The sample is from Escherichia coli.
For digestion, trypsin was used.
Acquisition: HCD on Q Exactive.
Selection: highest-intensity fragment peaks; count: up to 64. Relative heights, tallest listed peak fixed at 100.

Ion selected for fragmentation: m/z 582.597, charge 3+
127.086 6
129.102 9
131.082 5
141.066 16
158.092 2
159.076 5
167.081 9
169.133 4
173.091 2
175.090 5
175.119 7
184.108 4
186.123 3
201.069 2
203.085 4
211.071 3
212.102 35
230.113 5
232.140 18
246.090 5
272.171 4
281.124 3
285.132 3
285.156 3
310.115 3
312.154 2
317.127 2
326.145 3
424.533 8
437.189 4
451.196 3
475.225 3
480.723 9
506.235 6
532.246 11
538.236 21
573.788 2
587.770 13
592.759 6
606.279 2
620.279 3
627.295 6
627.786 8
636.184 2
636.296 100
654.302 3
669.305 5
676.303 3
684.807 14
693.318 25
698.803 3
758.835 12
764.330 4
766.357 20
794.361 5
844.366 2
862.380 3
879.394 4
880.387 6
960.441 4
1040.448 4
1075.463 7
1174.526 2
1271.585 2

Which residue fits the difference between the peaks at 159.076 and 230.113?
The spacing comes out at 71.037. That corresponds to alanine (A), residue mass 71.037.

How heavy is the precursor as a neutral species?
1744.769 Da, where the mass equals 3 times (m/z − 1.00728).

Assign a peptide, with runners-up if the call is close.
GTAMNPVDH[+57.0215]PHGGGEGR (confidence 90%)

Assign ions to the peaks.
175.119 (y1), 232.140 (y2), 475.225 (y5), 532.246 (y6), 669.305 (y7), 766.357 (y8), 960.441 (y9), 480.723 (y9++), 1075.463 (y10), 538.236 (y10++), 1174.526 (y11), 587.770 (y11++), 1271.585 (y12), 636.296 (y12++), 758.835 (y14++), 794.361 (y15++), 159.076 (b2), 230.113 (b3), 158.092 (y1-NH3), 627.295 (y12-H2O++), 627.786 (y12-NH3++), 684.807 (y13-NH3++), 141.066 (b2-H2O), 212.102 (b3-H2O), 131.082 (a2), 173.091 (internal-TA), 175.090 (internal-AM-CO), 203.085 (internal-AM), 246.090 (internal-MN), 310.115 (internal-DH[+57.0215]), 312.154 (internal-PVD), 317.127 (internal-AMN), 506.235 (internal-PVDH[+57.0215])

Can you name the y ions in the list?
y1, y2, y5, y6, y7, y8, y9, y10, y11, y12, y14 and y15.

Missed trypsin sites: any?
No, none.